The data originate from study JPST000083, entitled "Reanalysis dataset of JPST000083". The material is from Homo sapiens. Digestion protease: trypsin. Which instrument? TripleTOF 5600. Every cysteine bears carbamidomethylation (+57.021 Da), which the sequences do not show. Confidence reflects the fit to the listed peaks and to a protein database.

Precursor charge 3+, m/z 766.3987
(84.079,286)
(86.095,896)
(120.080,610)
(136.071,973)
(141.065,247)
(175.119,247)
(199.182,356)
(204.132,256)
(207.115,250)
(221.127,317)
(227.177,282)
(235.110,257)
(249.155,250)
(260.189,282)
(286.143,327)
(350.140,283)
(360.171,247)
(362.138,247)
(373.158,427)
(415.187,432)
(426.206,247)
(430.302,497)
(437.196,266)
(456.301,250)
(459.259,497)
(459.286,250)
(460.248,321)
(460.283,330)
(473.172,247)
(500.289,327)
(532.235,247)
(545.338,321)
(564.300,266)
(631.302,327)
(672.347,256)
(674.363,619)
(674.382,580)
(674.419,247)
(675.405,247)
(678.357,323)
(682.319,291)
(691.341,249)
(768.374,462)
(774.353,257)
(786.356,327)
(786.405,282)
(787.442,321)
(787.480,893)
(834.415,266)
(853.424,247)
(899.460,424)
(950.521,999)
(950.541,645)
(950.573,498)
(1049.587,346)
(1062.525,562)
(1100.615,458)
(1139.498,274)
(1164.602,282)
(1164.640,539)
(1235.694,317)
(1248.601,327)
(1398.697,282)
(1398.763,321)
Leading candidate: IINDDQSLYADVYLEDGLIK (confidence 0.99)
Error: +11.7 ppm
Bonds covered: 11 of 19
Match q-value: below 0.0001
Neutral mass: 2296.174 Da
Order taken from the database: N3-S7, G17-K20
Matched peaks: 84.079 immonium K-NH3 | 86.095 immonium L/I | 199.182 a2 | 227.177 b2 | 430.302 y4 | 545.338 y5 | 674.363 y6 | 691.341 y12-NH3++ | 786.356 b7 | 787.442 y7 | 899.460 b8 | 950.521 y8 | 1049.587 y9 | 1062.525 b9 | 1164.602 y10 | 1398.697 y12